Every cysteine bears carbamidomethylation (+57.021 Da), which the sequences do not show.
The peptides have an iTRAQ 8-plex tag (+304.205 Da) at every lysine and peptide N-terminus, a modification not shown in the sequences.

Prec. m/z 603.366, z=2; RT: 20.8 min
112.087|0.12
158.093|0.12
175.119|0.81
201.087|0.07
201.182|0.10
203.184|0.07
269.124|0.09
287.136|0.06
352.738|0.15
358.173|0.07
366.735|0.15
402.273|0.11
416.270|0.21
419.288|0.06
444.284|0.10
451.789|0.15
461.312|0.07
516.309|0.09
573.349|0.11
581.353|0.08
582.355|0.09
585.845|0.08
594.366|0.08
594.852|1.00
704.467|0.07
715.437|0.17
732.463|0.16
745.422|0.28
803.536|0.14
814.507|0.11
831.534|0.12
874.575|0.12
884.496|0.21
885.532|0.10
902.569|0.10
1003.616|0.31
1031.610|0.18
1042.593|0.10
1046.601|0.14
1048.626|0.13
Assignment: RGTLVAER
Reliability: secure, 98%
Formula: C44[13C]7H92N17[15N]O15; Monoisotopic mass: 1204.7195 Da; Matched intensity: 72%; Backbone bonds with an ion: 5 of 7; Neutral mass: 1204.717 Da; Order not shown by the fragments: G2-L4
Annotated peaks: 175.119: y1; 745.422: y7; 461.312: b1; 732.463: b4; 366.735: b4^2+; 831.534: b5; 416.270: b5^2+; 902.569: b6; 451.789: b6^2+; 1031.610: b7; 516.309: b7^2+; 158.093: y1-NH3; 287.136: y2-NH3; 358.173: y3-NH3; 715.437: b4-NH3; 814.507: b5-NH3; 704.467: a4; 803.536: a5; 874.575: a6; 1003.616: a7; 594.852: p-NH3^2+; 201.087: internal AE; 112.087: imm. R-NH3

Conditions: Sample from Capra hircus. The peptides come from proteins digested with trypsin. The measurements were made on Q Exactive HF.